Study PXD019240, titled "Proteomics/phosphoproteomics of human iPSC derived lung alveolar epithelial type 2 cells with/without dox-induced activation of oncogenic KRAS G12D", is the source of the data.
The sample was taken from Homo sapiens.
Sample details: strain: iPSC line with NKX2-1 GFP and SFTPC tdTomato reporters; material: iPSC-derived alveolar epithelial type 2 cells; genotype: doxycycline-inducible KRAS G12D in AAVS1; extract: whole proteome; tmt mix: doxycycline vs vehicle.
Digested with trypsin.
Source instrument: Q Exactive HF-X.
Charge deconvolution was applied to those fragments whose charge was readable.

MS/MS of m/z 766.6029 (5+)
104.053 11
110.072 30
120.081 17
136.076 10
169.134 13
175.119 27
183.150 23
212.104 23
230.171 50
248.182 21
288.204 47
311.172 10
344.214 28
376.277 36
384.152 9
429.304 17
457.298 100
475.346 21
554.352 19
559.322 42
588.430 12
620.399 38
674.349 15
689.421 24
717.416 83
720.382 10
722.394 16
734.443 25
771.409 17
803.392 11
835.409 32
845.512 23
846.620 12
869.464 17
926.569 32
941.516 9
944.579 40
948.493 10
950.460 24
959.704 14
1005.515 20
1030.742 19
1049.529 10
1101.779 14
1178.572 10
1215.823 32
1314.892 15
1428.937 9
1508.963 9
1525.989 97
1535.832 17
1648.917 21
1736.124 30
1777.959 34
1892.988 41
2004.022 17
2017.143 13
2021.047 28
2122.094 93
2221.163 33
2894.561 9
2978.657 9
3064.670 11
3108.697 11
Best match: [+229.1629]-TM[+15.9949]LEDLGMDDEGDDDPVPLPNVNAAILK[+229.1629]K[+229.1629] [99%]
PTMs: a TMT 6/10/11-plex tag on the N-terminus, oxidation on M2, a TMT 6/10/11-plex tag on K28 and a TMT 6/10/11-plex tag on K29 | Monoisotopic mass: 3827.9781 Da | Share of listed intensity explained: 28% | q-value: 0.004 | Order not shown by the fragments: T1-E4, M8-V17, P18-L19, L27-K28
Fragment matches: 104.053: M immonium, 230.171: tag ion, 311.172: int(PNV), 376.277: y1, 720.382: b4, 771.409: b5-CH4SO, 835.409: b5, 846.620: y3, 941.516: b7-CH4SO, 948.493: b6, 959.704: y4, 1005.515: b7, 1030.742: y5, 1101.779: y6, 1215.823: y7, 1314.892: y8, 1428.937: y9, 1508.963: y10-NH3, 1525.989: y10, 1736.124: y12